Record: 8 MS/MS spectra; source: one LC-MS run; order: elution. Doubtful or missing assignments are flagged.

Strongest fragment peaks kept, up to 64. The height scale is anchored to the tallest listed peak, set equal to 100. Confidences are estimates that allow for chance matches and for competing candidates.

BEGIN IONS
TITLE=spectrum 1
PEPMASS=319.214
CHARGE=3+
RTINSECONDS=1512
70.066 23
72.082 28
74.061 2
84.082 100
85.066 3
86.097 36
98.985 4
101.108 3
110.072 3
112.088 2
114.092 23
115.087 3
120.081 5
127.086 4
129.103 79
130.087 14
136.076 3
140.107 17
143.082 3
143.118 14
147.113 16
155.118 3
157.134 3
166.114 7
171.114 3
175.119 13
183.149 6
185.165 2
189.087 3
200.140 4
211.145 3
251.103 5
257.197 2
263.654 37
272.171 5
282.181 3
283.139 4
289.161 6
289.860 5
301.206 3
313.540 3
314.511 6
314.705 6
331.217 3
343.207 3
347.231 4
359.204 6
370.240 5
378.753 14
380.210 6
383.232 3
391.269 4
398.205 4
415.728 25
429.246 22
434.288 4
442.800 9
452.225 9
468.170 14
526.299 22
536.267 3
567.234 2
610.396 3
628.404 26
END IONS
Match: AKKPK(+56.03)TVK (strong)
PTMs: propionylation on K5 | Calculated monoisotopic mass: 954.6226 Da | Precursor neutral mass: 954.620 Da
What each peak is: 70.066 -> P immonium; 72.082 -> V immonium; 74.061 -> y1 2+; 84.082 -> K-NH3 immonium; 101.108 -> K immonium; 129.103 -> y1-H2O; 130.087 -> y1-NH3; 147.113 -> y1; 200.140 -> b2; 313.540 -> precursor-NH3 3+; 314.705 -> y5 2+; 347.231 -> y3; 370.240 -> y6-NH3 2+; 378.753 -> y6 2+; 383.232 -> internal PK(+56.03)T; 434.288 -> y7-NH3 2+; 442.800 -> y7 2+; 610.396 -> y5-H2O; 628.404 -> y5

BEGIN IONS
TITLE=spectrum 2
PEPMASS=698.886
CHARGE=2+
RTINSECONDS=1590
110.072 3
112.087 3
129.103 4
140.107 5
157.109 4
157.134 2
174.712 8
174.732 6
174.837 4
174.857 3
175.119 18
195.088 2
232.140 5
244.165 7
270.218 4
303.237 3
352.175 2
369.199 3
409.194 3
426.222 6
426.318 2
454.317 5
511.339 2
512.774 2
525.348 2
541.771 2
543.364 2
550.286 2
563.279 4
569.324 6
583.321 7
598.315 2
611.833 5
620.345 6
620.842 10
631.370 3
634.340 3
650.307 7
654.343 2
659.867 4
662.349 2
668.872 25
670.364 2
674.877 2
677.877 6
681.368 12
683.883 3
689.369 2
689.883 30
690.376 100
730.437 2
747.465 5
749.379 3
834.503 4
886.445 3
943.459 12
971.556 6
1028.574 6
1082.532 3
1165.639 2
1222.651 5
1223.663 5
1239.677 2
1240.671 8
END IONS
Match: K(+56.03)LRGHVSHGHGR (weak); (+56.03)-KLRGHVSHGHGR (very weak)
Precursor neutral mass: 1395.757 Da
What each peak is under the best match: 110.072 -> H immonium; 112.087 -> R-NH3 immonium; 157.109 -> y1-H2O; 157.134 -> a1; 175.119 -> y1; 195.088 -> internal GH; 232.140 -> y2; 270.218 -> a2; 352.175 -> y3-NH3; 369.199 -> y3; 409.194 -> y4-NH3; 426.222 -> y4; 426.318 -> a3; 454.317 -> b3; 511.339 -> b4; 541.771 -> y10-NH3 2+; 550.286 -> y10 2+; 563.279 -> y5; 583.321 -> b10 2+; 598.315 -> y11-NH3 2+; 611.833 -> b11 2+; 631.370 -> b5-NH3; 650.307 -> y6; 689.883 -> precursor-H2O 2+; 690.376 -> precursor-NH3 2+; 730.437 -> b6-NH3; 747.465 -> b6; 749.379 -> y7; 834.503 -> b7; 886.445 -> y8; 943.459 -> y9; 971.556 -> b8; 1028.574 -> b9; 1082.532 -> y10-NH3; 1165.639 -> b10; 1222.651 -> b11; 1223.663 -> b11 M+1

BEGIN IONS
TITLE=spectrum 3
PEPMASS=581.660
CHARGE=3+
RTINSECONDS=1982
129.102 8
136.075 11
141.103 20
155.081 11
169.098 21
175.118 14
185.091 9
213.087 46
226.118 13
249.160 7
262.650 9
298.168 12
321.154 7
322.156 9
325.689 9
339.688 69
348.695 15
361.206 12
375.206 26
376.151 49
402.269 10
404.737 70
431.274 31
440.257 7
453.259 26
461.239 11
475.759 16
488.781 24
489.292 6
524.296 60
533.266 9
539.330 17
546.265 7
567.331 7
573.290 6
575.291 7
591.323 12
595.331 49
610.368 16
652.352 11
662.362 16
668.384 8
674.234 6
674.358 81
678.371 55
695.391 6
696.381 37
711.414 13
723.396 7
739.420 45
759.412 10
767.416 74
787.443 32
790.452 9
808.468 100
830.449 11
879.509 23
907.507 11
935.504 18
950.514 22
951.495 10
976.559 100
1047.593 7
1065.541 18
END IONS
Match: RGAPAAATAPAPTAHK(+56.03)AK (strong)
PTMs: propionylation on K16 | Calculated monoisotopic mass: 1741.9588 Da | Precursor neutral mass: 1741.958 Da
What each peak is: 129.102 -> y1-H2O; 141.103 -> internal AP-CO; 169.098 -> internal AP; 226.118 -> internal GAP; 262.650 -> b6 2+; 298.168 -> b7 2+; 339.688 -> b8-H2O 2+; 348.695 -> b8 2+; 375.206 -> b9-H2O 2+; 402.269 -> y3; 404.737 -> y7 2+; 440.257 -> y8 2+; 453.259 -> b5; 488.781 -> y9 2+; 524.296 -> b6; 539.330 -> y4; 575.291 -> internal PAPTAH; 591.323 -> internal PTAHK(+56.03); 595.331 -> b7; 610.368 -> y5; 662.362 -> internal PTAHK(+56.03)A; 668.384 -> a8; 678.371 -> b8-H2O; 696.381 -> b8; 711.414 -> y6; 739.420 -> a9; 767.416 -> b9; 790.452 -> y7-H2O; 808.468 -> y7; 879.509 -> y8; 907.507 -> a11; 935.504 -> b11; 976.559 -> y9; 1047.593 -> y10

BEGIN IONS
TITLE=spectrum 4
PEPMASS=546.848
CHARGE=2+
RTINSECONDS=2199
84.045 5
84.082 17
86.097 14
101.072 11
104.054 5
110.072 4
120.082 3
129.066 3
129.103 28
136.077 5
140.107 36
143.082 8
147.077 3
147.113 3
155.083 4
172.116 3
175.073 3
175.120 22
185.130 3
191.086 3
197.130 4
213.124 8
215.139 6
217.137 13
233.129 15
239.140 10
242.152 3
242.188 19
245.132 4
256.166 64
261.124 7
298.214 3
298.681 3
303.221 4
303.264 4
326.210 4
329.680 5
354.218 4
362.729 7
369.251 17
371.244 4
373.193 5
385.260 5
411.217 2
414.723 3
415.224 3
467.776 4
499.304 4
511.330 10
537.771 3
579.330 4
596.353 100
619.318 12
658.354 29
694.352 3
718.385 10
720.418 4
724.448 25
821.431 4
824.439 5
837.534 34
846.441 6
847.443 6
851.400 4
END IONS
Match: AK(+56.03)LKPGAPVR (strong)
PTMs: propionylation on K2 | Calculated monoisotopic mass: 1091.6815 Da | Precursor neutral mass: 1091.681 Da
What each peak is: 84.082 -> K-NH3 immonium; 86.097 -> L/I immonium; 101.072 -> internal GA-CO; 129.066 -> internal GA; 155.083 -> internal PG; 175.120 -> y1; 197.130 -> internal PV; 239.140 -> b2-NH3; 242.188 -> internal LK; 256.166 -> b2; 298.214 -> internal K(+56.03)L; 298.681 -> y6 2+; 326.210 -> b6 2+; 354.218 -> y3-NH3; 362.729 -> y7 2+; 369.251 -> b3; 371.244 -> y3; 499.304 -> y5; 511.330 -> y9 2+; 579.330 -> y6-NH3; 596.353 -> y6; 724.448 -> y7; 837.534 -> y8

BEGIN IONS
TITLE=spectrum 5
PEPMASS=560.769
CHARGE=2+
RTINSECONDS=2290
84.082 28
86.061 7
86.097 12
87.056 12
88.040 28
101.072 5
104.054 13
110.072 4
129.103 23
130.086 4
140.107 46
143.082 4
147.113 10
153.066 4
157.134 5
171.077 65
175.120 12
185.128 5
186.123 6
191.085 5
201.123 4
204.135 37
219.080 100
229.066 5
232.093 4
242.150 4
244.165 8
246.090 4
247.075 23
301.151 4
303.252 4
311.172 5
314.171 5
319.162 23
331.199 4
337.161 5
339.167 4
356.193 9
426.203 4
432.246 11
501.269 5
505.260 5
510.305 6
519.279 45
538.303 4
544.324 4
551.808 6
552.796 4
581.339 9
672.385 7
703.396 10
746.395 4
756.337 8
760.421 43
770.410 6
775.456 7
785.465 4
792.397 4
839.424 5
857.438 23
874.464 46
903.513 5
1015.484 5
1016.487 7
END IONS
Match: DMNGK(+56.03)SLDGK (strong)
PTMs: propionylation on K5 | Calculated monoisotopic mass: 1119.5230 Da | Precursor neutral mass: 1119.523 Da
What each peak is: 84.082 -> K-NH3 immonium; 86.097 -> L/I immonium; 87.056 -> N immonium; 88.040 -> a1; 104.054 -> M immonium; 129.103 -> y1-H2O; 130.086 -> y1-NH3; 147.113 -> y1; 186.123 -> y2-H2O; 201.123 -> internal SL; 204.135 -> y2; 219.080 -> a2; 229.066 -> b2-H2O; 242.150 -> internal GK(+56.03); 246.090 -> internal MN; 247.075 -> b2; 301.151 -> y3-H2O; 319.162 -> y3; 356.193 -> internal NGK(+56.03); 432.246 -> y4; 501.269 -> y5-H2O; 519.279 -> y5; 703.396 -> y6; 760.421 -> y7; 857.438 -> y8-NH3; 874.464 -> y8

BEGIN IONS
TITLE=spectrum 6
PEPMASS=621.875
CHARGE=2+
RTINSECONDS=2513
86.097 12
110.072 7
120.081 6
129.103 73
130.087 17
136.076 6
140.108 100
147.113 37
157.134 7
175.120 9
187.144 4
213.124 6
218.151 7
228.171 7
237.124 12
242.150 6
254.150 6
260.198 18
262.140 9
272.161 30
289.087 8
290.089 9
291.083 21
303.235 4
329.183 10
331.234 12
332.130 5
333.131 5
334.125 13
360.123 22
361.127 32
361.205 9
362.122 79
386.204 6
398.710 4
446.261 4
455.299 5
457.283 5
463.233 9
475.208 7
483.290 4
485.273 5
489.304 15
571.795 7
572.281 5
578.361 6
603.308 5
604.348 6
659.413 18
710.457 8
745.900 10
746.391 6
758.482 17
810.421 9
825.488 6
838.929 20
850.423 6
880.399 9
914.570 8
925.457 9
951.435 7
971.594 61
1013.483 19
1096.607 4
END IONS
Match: SK(+56.03)GGVVGIKVDK (strong)
PTMs: propionylation on K2 | Calculated monoisotopic mass: 1241.7343 Da | Precursor neutral mass: 1241.735 Da
What each peak is: 86.097 -> L/I immonium; 129.103 -> y1-H2O; 130.087 -> y1-NH3; 147.113 -> y1; 254.150 -> b2-H2O; 262.140 -> y2; 272.161 -> b2; 329.183 -> b3; 386.204 -> b4; 485.273 -> b5; 489.304 -> y4; 578.361 -> y11 2+; 659.413 -> y6; 758.482 -> y7; 914.570 -> y9; 971.594 -> y10

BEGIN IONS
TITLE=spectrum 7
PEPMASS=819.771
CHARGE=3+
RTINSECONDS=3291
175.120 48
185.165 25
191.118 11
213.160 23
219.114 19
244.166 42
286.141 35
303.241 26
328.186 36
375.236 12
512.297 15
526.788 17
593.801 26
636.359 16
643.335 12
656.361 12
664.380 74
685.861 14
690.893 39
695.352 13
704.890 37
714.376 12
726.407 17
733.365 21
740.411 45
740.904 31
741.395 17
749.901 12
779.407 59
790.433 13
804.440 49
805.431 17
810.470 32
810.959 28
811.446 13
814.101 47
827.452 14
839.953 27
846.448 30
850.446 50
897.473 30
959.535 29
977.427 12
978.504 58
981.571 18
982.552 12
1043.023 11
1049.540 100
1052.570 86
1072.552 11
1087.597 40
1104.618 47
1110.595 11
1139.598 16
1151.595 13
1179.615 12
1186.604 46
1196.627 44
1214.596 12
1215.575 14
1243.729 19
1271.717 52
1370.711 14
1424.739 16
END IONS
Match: YRELGNIIQK(+57.02)HAQANGFSVVR (very weak)
Precursor neutral mass: 2456.291 Da
What each peak is: 175.120 -> y1; 664.380 -> y6; 685.861 -> y12 2+; 733.365 -> b6; 740.904 -> b12 2+; 741.395 -> y13-NH3 2+; 749.901 -> y13 2+; 814.101 -> precursor-NH3 3+; 846.448 -> b7; 897.473 -> b15 2+; 959.535 -> b8; 1043.023 -> b18 2+; 1087.597 -> b9; 1370.711 -> y12

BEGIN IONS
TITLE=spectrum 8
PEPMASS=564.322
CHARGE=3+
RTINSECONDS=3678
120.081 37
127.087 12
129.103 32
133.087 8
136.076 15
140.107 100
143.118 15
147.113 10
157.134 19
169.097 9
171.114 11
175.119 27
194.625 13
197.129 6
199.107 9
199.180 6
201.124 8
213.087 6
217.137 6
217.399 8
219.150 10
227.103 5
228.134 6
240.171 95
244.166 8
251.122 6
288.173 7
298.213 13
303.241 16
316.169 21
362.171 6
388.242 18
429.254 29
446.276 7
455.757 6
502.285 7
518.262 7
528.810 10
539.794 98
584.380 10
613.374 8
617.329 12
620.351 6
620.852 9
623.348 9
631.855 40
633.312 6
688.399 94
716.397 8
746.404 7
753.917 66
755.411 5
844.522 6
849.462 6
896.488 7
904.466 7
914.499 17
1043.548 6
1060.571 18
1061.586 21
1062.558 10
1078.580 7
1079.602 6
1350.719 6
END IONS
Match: K(+56.03)MLK(+56.03)PAFIFDGRR (strong)
PTMs: propionylation on K1 and propionylation on K4 | Calculated monoisotopic mass: 1689.9389 Da | Precursor neutral mass: 1689.944 Da
What each peak is: 120.081 -> F immonium; 157.134 -> a1; 169.097 -> internal PA; 175.119 -> y1; 194.625 -> y3 2+; 288.173 -> a2; 298.213 -> internal LK(+56.03); 316.169 -> b2; 388.242 -> y3; 429.254 -> b3; 539.794 -> y9 2+; 613.374 -> b4; 623.348 -> y10-NH3 2+; 631.855 -> y10 2+; 633.312 -> y5-NH3; 688.399 -> y11 2+; 753.917 -> y12 2+; 1060.571 -> y9-H2O; 1078.580 -> y9

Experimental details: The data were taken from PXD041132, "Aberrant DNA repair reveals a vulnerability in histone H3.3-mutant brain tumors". Sample source (organism): Homo sapiens. Recorded for this sample: strain: U2OS; material: cells (histone gel bands from total extract). Proteins were subjected to digestion with trypsin. Instrument: Q Exactive HF, HCD.